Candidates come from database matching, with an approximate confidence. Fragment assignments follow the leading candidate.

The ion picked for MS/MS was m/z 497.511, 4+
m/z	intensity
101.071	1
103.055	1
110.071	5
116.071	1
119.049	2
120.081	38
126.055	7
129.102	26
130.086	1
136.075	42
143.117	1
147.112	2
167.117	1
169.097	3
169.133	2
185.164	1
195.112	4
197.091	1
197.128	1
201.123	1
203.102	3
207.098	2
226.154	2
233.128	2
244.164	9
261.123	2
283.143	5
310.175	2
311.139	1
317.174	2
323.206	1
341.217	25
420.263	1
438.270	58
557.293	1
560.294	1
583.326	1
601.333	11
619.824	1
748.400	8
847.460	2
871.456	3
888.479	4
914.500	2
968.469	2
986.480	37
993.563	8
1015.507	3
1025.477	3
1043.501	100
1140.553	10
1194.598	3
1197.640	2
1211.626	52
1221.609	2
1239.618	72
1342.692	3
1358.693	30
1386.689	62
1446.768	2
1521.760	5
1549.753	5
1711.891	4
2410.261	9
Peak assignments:
| m/z | ion |
|---|---|
| 1043.50 | b9 |
| 1239.62 | b11 |
| 1386.69 | b12 |
| 438.27 | y4 |
| 1211.63 | a11 |
| 136.08 | imm Y |
| 120.08 | imm F |
| 986.48 | b8 |
| 1358.69 | a12 |
| 129.10 | y1-H2O |
| 341.22 | y3 |
| 601.33 | y5 |
| 1140.55 | b10 |
| 244.16 | y2 |
| 748.40 | y6 |
| 1549.75 | b13 |
| 283.14 | int(FY-CO) |
| 1521.76 | a13 |
| 195.11 | int(PP) |
| 1015.51 | a9 |
| 871.46 | b7 |
| 226.15 | y2-H2O |
| 147.11 | y1 |
| 968.47 | b8-H2O |
| 847.46 | y7 |
| 169.13 | int(PV-CO) |
| 1221.61 | b11-H2O |
| 233.13 | int(YP-CO) |
| 261.12 | int(YP) |
| 311.14 | int(FY) |
| 323.21 | y3-H2O |
| 130.09 | y1-NH3 |
| 197.13 | int(PV) |
| 167.12 | int(PP-CO) |
Best candidate: RGLRVC(+57.02)EDGPVFYPPPK (firm)
PTMs: carbamidomethylation on C6
Calculated monoisotopic mass: 1986.0146 Da
Bonds covered: 10 of 16
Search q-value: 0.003
From protein: Ribonuclease T2 (RNASET2, O00584)
Position in protein: 236-252
Neutral mass: 1986.015 Da

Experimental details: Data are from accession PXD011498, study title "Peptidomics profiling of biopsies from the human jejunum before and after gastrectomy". The material is from Homo sapiens. Sample details: material: jejunum biopsy tissue; extract: peptides, guanidine HCl homogenate, acetonitrile precipitation, HLB solid phase extraction, reduced and alkylated. No digest: the peptides were measured without adding a protease. The measurements were made on Q Exactive.